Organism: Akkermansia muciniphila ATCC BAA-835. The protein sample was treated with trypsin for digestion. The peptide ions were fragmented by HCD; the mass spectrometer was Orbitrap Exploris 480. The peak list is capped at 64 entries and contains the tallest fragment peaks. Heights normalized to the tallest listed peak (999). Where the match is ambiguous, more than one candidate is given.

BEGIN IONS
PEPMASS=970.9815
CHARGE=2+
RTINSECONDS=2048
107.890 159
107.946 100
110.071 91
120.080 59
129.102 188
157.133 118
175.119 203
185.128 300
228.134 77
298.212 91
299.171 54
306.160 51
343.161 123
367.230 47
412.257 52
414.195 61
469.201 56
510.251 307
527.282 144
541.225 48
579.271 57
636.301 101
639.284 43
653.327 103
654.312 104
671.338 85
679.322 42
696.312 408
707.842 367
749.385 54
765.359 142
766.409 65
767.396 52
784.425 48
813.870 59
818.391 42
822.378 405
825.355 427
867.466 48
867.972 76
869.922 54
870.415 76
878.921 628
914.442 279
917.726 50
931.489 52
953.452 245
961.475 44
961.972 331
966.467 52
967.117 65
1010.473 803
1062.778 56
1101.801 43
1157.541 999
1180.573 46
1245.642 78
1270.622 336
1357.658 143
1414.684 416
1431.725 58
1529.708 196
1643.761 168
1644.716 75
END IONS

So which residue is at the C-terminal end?
Arginine, R.

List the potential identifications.
* LALNDGSIFGKEGEGFMR: 0.99

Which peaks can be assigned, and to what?
immonium F at 120.080 | a(2) at 157.133 | y(1) at 175.119 | b(2) at 185.128 | int LN at 228.134 | b(3) at 298.212 | int ALN at 299.171 | y(2) at 306.160 | int LND at 343.161 | b(4) at 412.257 | y(4) at 510.251 | b(5) at 527.282 | y(10) 2+ at 579.271 | y(5) at 639.284 | b(7)-H2O at 653.327 | b(7)-NH3 at 654.312 | b(7) at 671.338 | y(6) at 696.312 | y(13) 2+ at 707.842 | y(14) 2+ at 765.359 | b(8)-H2O at 766.409 | b(8)-NH3 at 767.396 | b(8) at 784.425 | y(15)-NH3 2+ at 813.870 | y(15) 2+ at 822.378 | y(7) at 825.355 | y(16)-H2O 2+ at 869.922 | y(16)-NH3 2+ at 870.415 | y(16) 2+ at 878.921 | y(17) 2+ at 914.442 | b(9) at 931.489 | y(8) at 953.452 | prec-H2O 2+ at 961.972 | y(9) at 1010.473 | y(10) at 1157.541 | b(12) at 1245.642 | y(11) at 1270.622 | y(12) at 1357.658 | y(13) at 1414.684 | b(14) at 1431.725 | y(14) at 1529.708 | y(15) at 1643.761

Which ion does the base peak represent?
The m/z 1157.541 peak is y(10), meaning the last 10 residues (FGKEGEGFMR), charge 1+.

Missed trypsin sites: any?
It contains 1, located after K11.

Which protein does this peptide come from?
cysteine-S-conjugate beta-lyase (Amuc_2102, B2UPN3), residues 350 to 367.